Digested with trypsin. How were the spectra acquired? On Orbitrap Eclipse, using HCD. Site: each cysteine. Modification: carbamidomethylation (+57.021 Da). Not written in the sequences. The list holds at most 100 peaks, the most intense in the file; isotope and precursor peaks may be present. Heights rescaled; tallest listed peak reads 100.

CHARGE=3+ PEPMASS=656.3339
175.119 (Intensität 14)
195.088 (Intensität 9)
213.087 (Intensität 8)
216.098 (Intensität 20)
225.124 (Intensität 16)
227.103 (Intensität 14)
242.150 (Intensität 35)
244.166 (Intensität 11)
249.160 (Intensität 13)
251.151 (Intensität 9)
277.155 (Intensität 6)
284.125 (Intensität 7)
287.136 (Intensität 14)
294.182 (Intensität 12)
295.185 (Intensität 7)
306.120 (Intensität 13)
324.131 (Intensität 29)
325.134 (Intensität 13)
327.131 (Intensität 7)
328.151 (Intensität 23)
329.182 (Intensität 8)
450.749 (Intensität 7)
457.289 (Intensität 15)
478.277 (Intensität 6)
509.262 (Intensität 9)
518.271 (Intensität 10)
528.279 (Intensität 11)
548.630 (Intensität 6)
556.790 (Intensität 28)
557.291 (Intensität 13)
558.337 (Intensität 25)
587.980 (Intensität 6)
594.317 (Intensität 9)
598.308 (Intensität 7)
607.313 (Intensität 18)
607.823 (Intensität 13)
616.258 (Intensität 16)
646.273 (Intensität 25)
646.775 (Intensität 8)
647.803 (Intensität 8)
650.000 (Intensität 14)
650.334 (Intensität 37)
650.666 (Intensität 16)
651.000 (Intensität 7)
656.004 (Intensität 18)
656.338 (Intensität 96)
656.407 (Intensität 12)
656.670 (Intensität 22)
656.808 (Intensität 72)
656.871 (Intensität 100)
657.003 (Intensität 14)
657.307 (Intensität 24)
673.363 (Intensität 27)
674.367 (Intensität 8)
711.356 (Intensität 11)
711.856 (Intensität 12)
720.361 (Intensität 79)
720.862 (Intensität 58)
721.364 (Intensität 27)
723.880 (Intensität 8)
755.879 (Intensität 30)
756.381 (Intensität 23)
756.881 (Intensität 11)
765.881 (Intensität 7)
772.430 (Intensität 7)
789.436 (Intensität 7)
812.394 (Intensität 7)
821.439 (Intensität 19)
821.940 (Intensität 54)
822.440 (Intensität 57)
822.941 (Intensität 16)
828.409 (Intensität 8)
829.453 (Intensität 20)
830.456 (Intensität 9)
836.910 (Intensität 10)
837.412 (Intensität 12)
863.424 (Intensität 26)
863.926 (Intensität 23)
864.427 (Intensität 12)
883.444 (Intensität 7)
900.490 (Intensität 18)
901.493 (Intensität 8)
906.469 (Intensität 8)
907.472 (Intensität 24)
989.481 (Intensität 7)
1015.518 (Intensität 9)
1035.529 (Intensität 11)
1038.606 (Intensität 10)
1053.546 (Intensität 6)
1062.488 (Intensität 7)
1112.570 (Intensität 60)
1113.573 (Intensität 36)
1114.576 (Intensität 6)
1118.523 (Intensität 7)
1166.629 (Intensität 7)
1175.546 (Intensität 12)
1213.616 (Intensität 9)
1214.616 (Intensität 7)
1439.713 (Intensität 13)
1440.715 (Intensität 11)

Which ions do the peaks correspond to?
175.119 [y1], 457.289 [y4], 558.337 [y5], 673.363 [y6], 772.430 [y7], 829.453 [y8], 900.490 [y9], 450.749 [y9(2+)], 1015.518 [y10], 1112.570 [y11], 556.790 [y11(2+)], 1213.616 [y12], 607.313 [y12(2+)], 1439.713 [y14], 720.361 [y14(2+)], 755.879 [y15(2+)], 863.424 [y17(2+)], 242.150 [b2], 329.182 [b3], 528.279 [b5], 598.308 [y12-H2O(2+)], 711.356 [y14-H2O(2+)], 225.124 [b2-NH3], 837.412 [b8-H2O], 650.334 [precursor-H2O(3+)], 656.338 [precursor(3+)], 213.087 [internal PD], 216.098 [internal QS], 227.103 [internal PE], 284.125 [internal PDA], 287.136 [internal SQA], 328.151 [internal PET], 557.291 [y11(2+) 13C], 650.666 [precursor-H2O(3+) 13C], 651.000 [precursor-H2O(3+) 13C2], 656.670 [precursor(3+) 13C], 657.003 [precursor(3+) 13C2], 674.367 [y6 13C], 711.856 [y14-H2O(2+) 13C], 720.862 [y14(2+) 13C], 721.364 [y14(2+) 13C2], 756.381 [y15(2+) 13C], 756.881 [y15(2+) 13C2], 830.456 [y8 13C], 863.926 [y17(2+) 13C], 864.427 [y17(2+) 13C2], 901.493 [y9 13C], 1113.573 [y11 13C], 1114.576 [y11 13C2], 1214.616 [y12 13C], 1440.715 [y14 13C]

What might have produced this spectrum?
LQSQAPETPDAGVDTPGKR [near certain, 99%]
Likely also present: HGESAWNLENR, 2+, precursor 656.81. Ions: 195.088 [b2], 324.131 [b3], 989.481 [y8], 1118.523 [y9], 1175.546 [y10]